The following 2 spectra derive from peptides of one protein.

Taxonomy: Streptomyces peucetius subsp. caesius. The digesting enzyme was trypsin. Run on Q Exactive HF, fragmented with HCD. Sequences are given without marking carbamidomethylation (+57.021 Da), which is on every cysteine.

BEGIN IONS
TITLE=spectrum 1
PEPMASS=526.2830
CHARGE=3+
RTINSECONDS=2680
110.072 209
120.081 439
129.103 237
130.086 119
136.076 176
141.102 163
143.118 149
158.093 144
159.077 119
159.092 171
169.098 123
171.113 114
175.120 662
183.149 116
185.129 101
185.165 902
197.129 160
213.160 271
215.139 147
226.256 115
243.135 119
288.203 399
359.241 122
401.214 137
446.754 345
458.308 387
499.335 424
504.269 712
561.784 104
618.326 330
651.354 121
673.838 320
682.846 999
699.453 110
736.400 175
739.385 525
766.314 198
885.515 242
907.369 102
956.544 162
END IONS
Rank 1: VLELDN[Deamidated]RYDVIAR (prob. 0.99)
Explained peaks: 682.846 is y11^2+, 185.165 is a2, 504.269 is y8^2+, 175.120 is y1, 739.385 is y12^2+, 458.308 is y4, 446.754 is y7^2+, 618.326 is y10^2+, 673.838 is y11-18^2+, 213.160 is b2, 136.076 is Imm-Y, 736.400 is y6, 215.139 is int. LE-28, 158.093 is y1-17, 359.241 is y3, 243.135 is int. LE, 561.784 is y9^2+, 185.129 is int. IA

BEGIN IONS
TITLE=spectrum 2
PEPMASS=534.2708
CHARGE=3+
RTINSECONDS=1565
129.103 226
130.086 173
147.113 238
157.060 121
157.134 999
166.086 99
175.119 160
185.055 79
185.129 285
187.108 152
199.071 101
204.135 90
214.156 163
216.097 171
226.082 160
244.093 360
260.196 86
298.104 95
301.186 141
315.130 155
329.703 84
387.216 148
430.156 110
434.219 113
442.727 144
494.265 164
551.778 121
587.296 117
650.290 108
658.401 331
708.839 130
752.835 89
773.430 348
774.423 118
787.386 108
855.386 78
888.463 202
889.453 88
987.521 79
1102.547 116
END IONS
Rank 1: ALNEADVDN[Deamidated]NRGALK (prob. 0.99)
Explained peaks: 157.134 is a2, 244.093 is int. NE, 773.430 is y7, 658.401 is y6, 185.129 is b2, 147.113 is y1, 129.103 is y1-18, 130.086 is y1-17, 216.097 is int. NE-28, 494.265 is y9^2+, 226.082 is int. NE-18, 315.130 is int. NEA, 387.216 is y7^2+, 708.839 is y13^2+, 551.778 is y10^2+, 587.296 is y11^2+, 1102.547 is y10, 430.156 is int. NEAD, 260.196 is y2, 329.703 is y6^2+, 987.521 is y9

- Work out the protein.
  Small ribosomal subunit protein uS9 (rpsI, A0ABY6IA84).

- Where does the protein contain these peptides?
  VLELDNRYDVIAR (93-105), ALNEADVDNNRGALK (125-139).

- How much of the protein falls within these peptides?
  Residues covered: 28; residues in the protein: 170; coverage: 16%.